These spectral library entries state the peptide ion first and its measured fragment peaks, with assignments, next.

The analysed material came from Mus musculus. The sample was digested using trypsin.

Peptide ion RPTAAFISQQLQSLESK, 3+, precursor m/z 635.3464
101.07 193 immonium Q
102.06 161 immonium E
110.07 233
120.08 540 immonium F
127.09 73
129.10 450 y1-H2O
130.09 139 y1-NH3
136.08 385
141.10 71
147.11 244 y1
155.08 111
173.13 430 int. IS-CO
175.12 235
183.15 169
185.16 277
197.13 114
201.12 259 int. IS
211.14 156
213.16 78
216.10 228 int. SQ
217.08 87 int. ES
226.12 121
233.16 79
234.14 279 y2
242.15 72 int. QL
243.13 90 int. LE
284.12 75
311.21 81
344.15 78
345.18 104 y3-H2O
363.19 139 y3
422.74 102 b8 2+
461.22 92
476.27 92 y4
497.28 290 b5
501.29 78
516.32 103
550.79 71 b10 2+
563.30 290 y5
564.30 147
616.36 192 a6
631.34 141
644.35 999 b6
673.35 72 y6-H2O
674.33 176 y6-NH3
691.36 266 y6
729.44 248 a7
757.44 489 b7
775.47 338
804.45 342 y7
826.46 123 b8-H2O
844.47 144 b8
911.40 85
915.49 124 y8-NH3
931.56 138
932.51 173 y8
972.53 150 b9
1058.59 261
1068.47 77
1069.47 267
1070.45 105
1100.58 91 b10
1101.62 103
1147.60 99 y10
Probability correct: 99%

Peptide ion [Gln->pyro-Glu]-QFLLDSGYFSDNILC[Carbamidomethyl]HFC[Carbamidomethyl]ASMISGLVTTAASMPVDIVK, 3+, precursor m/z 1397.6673
126.05 108
130.09 80 y1-NH3
136.08 47 immonium Y
138.05 400
143.03 47
143.12 58
147.11 135 y1
157.82 46
168.07 275
169.13 52
185.09 66
186.08 71
201.12 60 int. IS
204.09 383
246.18 118 y2
258.14 120
302.12 113
312.15 327 int. PVD
342.20 134 int. LLD
359.26 128 y3
366.14 182
372.19 442 b3
397.24 115
425.24 282 int. PVDI
443.19 57 int. MPVD
444.24 51
457.28 98 a4
474.29 174 y4
485.28 289 b4
524.30 109 int. PVDIV
536.22 54
558.26 53
589.31 48
591.38 45
600.30 341 b5
670.41 999 y6
687.34 177 b6
708.34 54
718.39 202
726.34 351 b7-H2O
744.35 78 b7
795.39 58
801.45 360 y7
881.44 156
888.48 334 y8
907.42 170 b8
959.52 423 y9
1030.56 311 y10
1032.55 64
1054.47 66 b9
1055.47 79 b9 isotope
1131.61 230 y11
1171.51 66 b20-NH3 2+
1171.99 73
1232.66 349 y12
1233.66 375 y12 isotope
1331.72 138 y13
1332.72 172 y13 isotope
1483.68 91 b13
1484.69 117 b13 isotope
1486.81 67
1501.80 80
1588.87 122 y16
2513.26 71
Probability correct: 99%

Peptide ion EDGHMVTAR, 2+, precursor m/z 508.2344
102.06 51 a1
110.07 384 immonium H
112.09 33 immonium R-NH3
115.09 26
129.10 118
130.09 21
131.12 34
136.08 28
147.11 36
158.09 75 y1-NH3
167.09 133 int. GH-CO
173.09 27 int. TA
175.12 292 y1
178.06 35
193.11 30
195.09 166 int. GH
199.07 49
217.08 29 a2
227.07 49 b2-H2O
229.13 55 y2-NH3
246.16 95 y2
269.11 50 int. HM
286.15 25
306.16 28
310.11 49 int. DGH
326.13 43 b6-H2O 2+
330.18 58 y3-NH3
347.20 297 y3
357.69 308 y6 2+
368.68 146
375.14 72
386.20 185 y7 2+
393.15 387
403.14 21
411.16 114 a4
421.15 291 b4-H2O
434.71 23 y8-H2O 2+
439.16 117 b4
443.71 110 y8 2+
444.23 46
446.27 563 y4
455.71 22
468.72 27
475.73 128
476.72 29
485.73 37
490.22 89
494.20 32
499.23 538 parent-H2O 2+
524.19 45
529.31 25
530.31 39
542.20 29 a5
546.26 25
552.18 104 b5-H2O
570.20 52 b5
577.31 999 y5
651.26 55 b6-H2O
714.37 61 y6
734.29 29
752.30 25 b7-H2O
771.39 107 y7
772.36 27
773.36 50
Probability correct: 99%

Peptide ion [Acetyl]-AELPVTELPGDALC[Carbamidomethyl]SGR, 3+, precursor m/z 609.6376
102.06 371 immonium E
104.05 73
110.07 274
114.06 309 b1
120.08 445
129.10 190
136.08 156
147.06 87
157.13 150
159.09 100
169.13 366
173.13 78
175.12 180 y1
185.13 227
197.13 244
199.18 180
201.12 94
215.14 134
217.14 112
227.18 79
231.10 115 y4-H2O 2+
235.11 102
243.10 577 b2
263.10 106
270.11 146 int. PGD
280.17 181 int. PVT-H2O
284.20 113
298.18 161 int. PVT
319.17 65 y3
328.19 79 a3
344.18 113 int. TEL
356.18 156 b3
409.21 183
427.22 303 int. PVTE
453.23 63 b4
466.72 347 y9 2+
479.20 299 y4
512.31 114
516.29 89
540.30 194 int. PVTEL
584.81 69
592.29 213 y5
598.81 98
612.35 207
631.39 161
635.34 65 b6-H2O
648.01 78
660.35 65
663.32 316 y6
680.37 186
680.69 111
744.40 203
773.45 109
778.34 105 y7
817.46 336
835.37 325 y8
843.47 121
932.42 999 y9
971.50 90
984.53 79
991.50 238
1045.50 126 y10
1174.55 88 y11
1275.60 170 y12
Probability correct: 99%